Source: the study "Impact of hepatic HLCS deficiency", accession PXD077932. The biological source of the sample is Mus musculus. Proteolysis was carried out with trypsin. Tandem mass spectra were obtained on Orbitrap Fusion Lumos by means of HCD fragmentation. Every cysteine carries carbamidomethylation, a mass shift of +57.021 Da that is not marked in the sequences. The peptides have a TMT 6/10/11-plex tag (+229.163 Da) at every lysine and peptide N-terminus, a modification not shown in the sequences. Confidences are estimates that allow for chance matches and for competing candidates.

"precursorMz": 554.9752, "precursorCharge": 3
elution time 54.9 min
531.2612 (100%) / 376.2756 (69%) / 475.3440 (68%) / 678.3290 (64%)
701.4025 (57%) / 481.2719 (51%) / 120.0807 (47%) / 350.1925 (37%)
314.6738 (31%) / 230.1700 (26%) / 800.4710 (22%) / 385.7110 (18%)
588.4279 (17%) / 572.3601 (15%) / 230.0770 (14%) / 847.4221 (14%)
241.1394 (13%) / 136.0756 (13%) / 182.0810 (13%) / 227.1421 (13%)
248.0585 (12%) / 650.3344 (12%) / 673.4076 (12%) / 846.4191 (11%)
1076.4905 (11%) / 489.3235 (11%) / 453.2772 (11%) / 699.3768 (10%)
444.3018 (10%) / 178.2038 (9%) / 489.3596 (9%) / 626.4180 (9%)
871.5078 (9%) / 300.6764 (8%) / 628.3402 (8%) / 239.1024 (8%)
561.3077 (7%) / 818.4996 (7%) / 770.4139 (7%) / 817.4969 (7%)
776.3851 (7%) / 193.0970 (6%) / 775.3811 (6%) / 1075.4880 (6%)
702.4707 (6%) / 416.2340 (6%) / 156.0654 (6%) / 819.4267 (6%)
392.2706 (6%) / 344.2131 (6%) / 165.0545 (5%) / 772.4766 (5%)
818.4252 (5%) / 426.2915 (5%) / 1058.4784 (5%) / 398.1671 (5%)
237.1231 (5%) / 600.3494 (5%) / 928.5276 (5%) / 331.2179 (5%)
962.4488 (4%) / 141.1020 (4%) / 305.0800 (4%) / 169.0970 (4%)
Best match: GEDFPAN(deam)NIVK
Assignment confidence: favoured
Next best: GEDFPANN(deam)IVK [outside chance]
From protein: Translocon-associated protein subunit alpha (Ssr1, Q9CY50) | Position in protein: 92-102 | Taxon: Mus musculus | Measured neutral mass: 1661.904 Da
Ion assignments under the best match:
| m/z | ion |
|---|---|
| 531.2612 | b3 |
| 376.2756 | y1 |
| 475.3440 | y2 |
| 678.3290 | b4 |
| 120.0807 | immonium F |
| 230.1700 | whole tag |
| 800.4710 | y5-NH3 |
| 588.4279 | y3 |
| 230.0770 | internal-N(deam)N |
| 650.3344 | a4 |
| 846.4191 | b6 |
| 871.5078 | y6-NH3 |
| 818.4996 | y5 iso1 |
| 817.4969 | y5 |
| 775.3811 | b5 |
| 1075.4880 | b8 |
| 702.4707 | y4 |
| 416.2340 | b2 |
| 818.4252 | a6 |
| 398.1671 | internal-PAN(deam)N |
| 141.1020 | internal-PA-CO |
| 169.0970 | internal-PA |